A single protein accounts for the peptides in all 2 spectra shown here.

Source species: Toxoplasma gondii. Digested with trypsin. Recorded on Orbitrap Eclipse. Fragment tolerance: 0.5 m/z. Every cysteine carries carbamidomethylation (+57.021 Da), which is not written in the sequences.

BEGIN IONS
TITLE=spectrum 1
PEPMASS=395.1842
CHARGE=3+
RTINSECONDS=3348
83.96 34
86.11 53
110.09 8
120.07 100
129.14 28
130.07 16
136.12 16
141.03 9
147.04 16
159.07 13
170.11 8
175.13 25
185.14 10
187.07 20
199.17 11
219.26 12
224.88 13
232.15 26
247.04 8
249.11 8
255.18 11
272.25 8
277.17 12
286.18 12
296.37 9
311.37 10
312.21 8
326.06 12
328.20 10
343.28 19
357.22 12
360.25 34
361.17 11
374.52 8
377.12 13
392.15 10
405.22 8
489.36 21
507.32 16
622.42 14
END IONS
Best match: ADVFEDFQGR
How sure: 99%
Fragment annotation: F immonium (120.07) | a2+ (159.07) | y1+ (175.13) | b2+ (187.07) | y2+ (232.15) | b3+ (286.18) | y3+ (360.25) | y3+ M+1 (361.17) | a4+ (405.22) | y4+ (507.32) | y5+ (622.42)

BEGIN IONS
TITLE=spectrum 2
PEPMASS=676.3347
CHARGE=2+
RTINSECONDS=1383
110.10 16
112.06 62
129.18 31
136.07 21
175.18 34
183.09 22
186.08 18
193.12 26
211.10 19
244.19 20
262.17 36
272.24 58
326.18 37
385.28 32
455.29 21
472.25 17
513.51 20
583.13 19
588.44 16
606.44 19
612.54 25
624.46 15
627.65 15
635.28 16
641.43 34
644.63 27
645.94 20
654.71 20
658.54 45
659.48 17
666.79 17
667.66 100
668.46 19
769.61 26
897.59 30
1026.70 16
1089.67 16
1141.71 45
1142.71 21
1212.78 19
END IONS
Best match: (ac)-PADEQQQQLPR
How sure: 99%
Fragment annotation: a1+ (112.06) | y1+ (175.18) | a2+ (183.09) | b2-H2O+ (193.12) | b2+ (211.10) | y2+ (272.24) | b3+ (326.18) | y3+ (385.28) | b4+ (455.29) | y4+ (513.51) | y5-NH3+ (624.46) | y5+ (641.43) | prec-H2O++ (667.66) | y6+ (769.61) | y7+ (897.59) | y8+ (1026.70) | y9+ (1141.71) | y9+ M+1 (1142.71) | y10+ (1212.78)

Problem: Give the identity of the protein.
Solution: RNA recognition motif-containing protein (TGME49_262620, A0A125YHM2).

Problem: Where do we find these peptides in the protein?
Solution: PADEQQQQLPR (2-12), ADVFEDFQGR (51-60).

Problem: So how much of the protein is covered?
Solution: Coverage 7% (21/293 residues).